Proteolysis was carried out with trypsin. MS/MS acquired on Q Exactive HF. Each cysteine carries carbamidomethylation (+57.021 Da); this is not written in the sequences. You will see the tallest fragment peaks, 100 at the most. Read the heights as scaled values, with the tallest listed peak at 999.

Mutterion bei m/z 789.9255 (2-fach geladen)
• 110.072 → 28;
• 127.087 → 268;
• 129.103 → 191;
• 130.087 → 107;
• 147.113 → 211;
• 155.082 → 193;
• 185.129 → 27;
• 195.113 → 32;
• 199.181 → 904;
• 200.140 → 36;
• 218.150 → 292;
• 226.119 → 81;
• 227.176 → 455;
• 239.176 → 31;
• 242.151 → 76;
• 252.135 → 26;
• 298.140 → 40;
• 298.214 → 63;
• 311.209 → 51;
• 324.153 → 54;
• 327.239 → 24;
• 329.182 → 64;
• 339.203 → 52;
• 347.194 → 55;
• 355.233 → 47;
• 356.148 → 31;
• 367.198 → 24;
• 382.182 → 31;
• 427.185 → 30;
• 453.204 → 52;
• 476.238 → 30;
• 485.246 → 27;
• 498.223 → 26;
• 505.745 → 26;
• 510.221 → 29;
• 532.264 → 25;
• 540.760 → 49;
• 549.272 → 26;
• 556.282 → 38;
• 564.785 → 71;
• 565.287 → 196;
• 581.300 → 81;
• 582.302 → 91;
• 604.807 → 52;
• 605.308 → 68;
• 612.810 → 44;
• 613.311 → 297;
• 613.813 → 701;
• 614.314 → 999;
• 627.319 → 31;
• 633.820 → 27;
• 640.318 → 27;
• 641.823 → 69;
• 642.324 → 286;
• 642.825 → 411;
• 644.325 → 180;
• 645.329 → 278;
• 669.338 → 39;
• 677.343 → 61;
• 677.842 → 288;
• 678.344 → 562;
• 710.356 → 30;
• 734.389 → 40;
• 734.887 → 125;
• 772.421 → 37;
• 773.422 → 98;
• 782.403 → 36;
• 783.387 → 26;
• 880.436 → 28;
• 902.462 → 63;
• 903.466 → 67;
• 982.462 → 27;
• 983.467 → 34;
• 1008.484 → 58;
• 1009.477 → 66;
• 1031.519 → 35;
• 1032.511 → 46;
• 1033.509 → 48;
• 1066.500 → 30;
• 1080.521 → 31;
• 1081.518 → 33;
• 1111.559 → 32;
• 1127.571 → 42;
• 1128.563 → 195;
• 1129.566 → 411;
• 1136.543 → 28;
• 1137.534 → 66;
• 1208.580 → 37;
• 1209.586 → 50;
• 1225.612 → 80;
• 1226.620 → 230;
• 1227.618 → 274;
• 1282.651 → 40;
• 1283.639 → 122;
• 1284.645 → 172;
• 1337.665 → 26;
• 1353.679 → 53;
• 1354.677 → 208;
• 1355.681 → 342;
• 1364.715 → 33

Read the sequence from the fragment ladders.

The precursor appears at m/z 789.9255 with charge 2+; its neutral mass is 1577.836 Da.

y series read C-terminus first; origin at water plus a proton (19.018):
y1 147.113: +128.095 = K
y2 218.150: +71.037 = A
y3 347.194: +129.044 = E
y4 476.238: +129.044 = E
y6 644.325: +168.087 = a gap, perhaps A + P
y7 772.421: +128.096 = K
y? 1127.571: +355.150 = a gap (residues unknown)
Last y -> MH+ (whole peptide): 451.27 = a gap (residues unknown)

With a proton (1.007) as the starting point, the b ladder from the N-terminus reads:
b2 227.176: +226.169 = a gap consistent with L/I + L/I
b3 298.214: +71.038 = A
b4 355.233: +57.019 = G

The complement of y 1127.571 lies 97.05 from b 355.233: P

That gives [226.169]AGP[355.150]K[168.087]EEAK; these steps do not settle the rest.

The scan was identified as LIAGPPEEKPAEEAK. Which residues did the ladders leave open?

LI accounts for the 226.169 gap (calc. 226.168).
PEE accounts for the 355.150 gap (calc. 355.138).
PA accounts for the 168.087 gap (calc. 168.090).
Calculated mass 1577.830 Da; observed 1577.836 Da.

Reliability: very high
Peak labels: 129.10: y1-18, 130.09: y1-17, 147.11: y1, 199.18: a2, 200.14: y2-18, 218.15: y2, 226.12: int AGP, 227.18: b2, 242.15: int IAG, 252.14: int GPP, 298.14: int PAE, 298.21: b3, 324.15: int PPE, 327.24: a4, 329.18: y3-18, 339.20: int IAGP, 347.19: y3, 355.23: b4, 356.15: int PEE, 427.19: int PAEE, 476.24: y4, 498.22: int PAEEA, 612.81: y11^2, 644.33: y6, 678.34: int PPEEKP, 772.42: y7, 1127.57: y10